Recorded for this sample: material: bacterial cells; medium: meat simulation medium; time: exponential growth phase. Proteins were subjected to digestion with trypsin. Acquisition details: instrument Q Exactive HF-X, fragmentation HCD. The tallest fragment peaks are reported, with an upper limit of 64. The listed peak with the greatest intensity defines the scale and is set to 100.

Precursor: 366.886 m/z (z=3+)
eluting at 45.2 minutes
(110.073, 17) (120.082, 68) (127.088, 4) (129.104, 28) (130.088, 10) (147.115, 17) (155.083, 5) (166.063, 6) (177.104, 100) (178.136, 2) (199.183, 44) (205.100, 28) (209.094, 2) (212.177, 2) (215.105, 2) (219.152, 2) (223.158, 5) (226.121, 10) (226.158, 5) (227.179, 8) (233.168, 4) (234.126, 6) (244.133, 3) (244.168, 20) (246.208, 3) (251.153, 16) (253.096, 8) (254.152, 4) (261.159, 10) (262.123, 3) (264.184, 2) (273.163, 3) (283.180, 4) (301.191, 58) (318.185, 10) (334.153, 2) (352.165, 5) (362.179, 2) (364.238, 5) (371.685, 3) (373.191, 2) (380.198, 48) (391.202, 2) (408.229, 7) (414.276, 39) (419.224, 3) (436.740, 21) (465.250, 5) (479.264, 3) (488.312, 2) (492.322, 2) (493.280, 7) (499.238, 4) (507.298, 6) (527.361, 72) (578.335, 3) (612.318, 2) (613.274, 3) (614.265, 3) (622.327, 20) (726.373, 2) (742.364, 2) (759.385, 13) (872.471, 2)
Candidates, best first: {"ILFGTYTKR": "60%", "anything else": "40%"}
Measured neutral mass: 1097.636 Da
Peak assignments: Imm-F (120.08), a2 (199.18), y7^2 (436.74), b2 (227.18), y8^2 (493.28), y7 (872.47)